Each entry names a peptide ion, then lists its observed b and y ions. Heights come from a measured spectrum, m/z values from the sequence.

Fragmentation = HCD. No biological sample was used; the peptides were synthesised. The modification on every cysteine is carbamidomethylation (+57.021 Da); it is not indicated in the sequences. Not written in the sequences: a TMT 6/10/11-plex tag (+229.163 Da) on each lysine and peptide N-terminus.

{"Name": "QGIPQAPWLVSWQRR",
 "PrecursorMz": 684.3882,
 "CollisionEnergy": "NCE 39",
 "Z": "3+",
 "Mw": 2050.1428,
 "productMz": [175.119, 323.183, 331.220, 358.229, 366.699, 415.250, 472.775, 528.334, 614.341, 625.387, 645.358, 649.859, 713.889, 732.390, 753.446, 762.415, 824.483, 831.458, 847.468, 939.023, 944.542, 1107.615, 1130.622, 1227.675, 1298.712, 1523.823],
 "int": [24, 1, 5, 13, 2, 39, 2, 100, 11, 1, 2, 4, 1, 6, 26, 16, 25, 5, 6, 2, 3, 2, 2, 6, 1, 3],
 "ann": ["y(1)", "y(4)++", "y(2)", "b(1)", "y(5)++", "b(2)", "y(7)++", "b(3)", "y(9)++", "b(4)", "y(4)", "y(10)++", "y(11)++", "y(5)", "b(5)", "y(12)++", "b(6)", "y(6)", "y(14)++", "b(14)++", "y(7)", "b(8)", "y(8)", "y(9)", "y(10)", "y(12)"]}

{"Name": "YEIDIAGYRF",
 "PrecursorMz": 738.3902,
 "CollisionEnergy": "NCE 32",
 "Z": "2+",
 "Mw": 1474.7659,
 "productMz": [166.086, 322.187, 393.234, 485.251, 522.276, 542.272, 613.309, 635.360, 655.851, 726.393, 750.387, 841.420, 863.471, 934.508, 954.504, 991.530, 1083.547, 1154.593],
 "int": [2, 2, 13, 2, 21, 4, 7, 8, 22, 84, 100, 8, 18, 19, 15, 22, 14, 6],
 "ann": ["y(1)", "y(2)", "b(1)", "y(3)", "b(2)", "y(4)", "y(5)", "b(3)", "b(9)++", "y(6)", "b(4)", "y(7)", "b(5)", "b(6)", "y(8)", "b(7)", "y(9)", "b(8)"]}

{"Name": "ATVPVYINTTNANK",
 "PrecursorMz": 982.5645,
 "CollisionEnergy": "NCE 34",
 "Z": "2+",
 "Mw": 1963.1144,
 "productMz": [301.207, 376.276, 402.255, 490.319, 501.323, 561.356, 598.376, 675.399, 697.445, 732.406, 776.446, 860.508, 877.494, 991.537, 1087.635, 1104.621, 1188.683, 1267.684, 1289.730, 1366.753, 1403.773, 1463.806, 1474.810, 1562.874, 1588.853, 1663.922],
 "int": [18, 15, 66, 14, 100, 12, 4, 12, 18, 6, 11, 16, 11, 25, 4, 15, 2, 16, 1, 4, 3, 83, 2, 4, 2, 4],
 "ann": ["b(1)", "y(1)", "b(2)", "y(2)", "b(3)", "y(3)", "b(4)", "y(4)", "b(5)", "y(11)++", "y(5)", "b(6)", "y(6)", "y(7)", "b(8)", "y(8)", "b(9)", "y(9)", "b(10)", "y(10)", "b(11)", "y(11)", "b(12)", "y(12)", "b(13)", "y(13)"]}

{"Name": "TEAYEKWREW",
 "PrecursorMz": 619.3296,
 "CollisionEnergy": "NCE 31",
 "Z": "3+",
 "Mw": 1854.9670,
 "productMz": [205.097, 331.218, 460.260, 517.293, 531.298, 590.834, 683.874, 694.361, 698.864, 763.385, 823.404],
 "int": [13, 10, 32, 53, 27, 100, 57, 25, 47, 32, 29],
 "ann": ["y(1)", "b(1)", "b(2)", "y(5)++", "b(3)", "b(6)++", "b(7)++", "b(4)", "y(8)++", "y(9)++", "b(5)"]}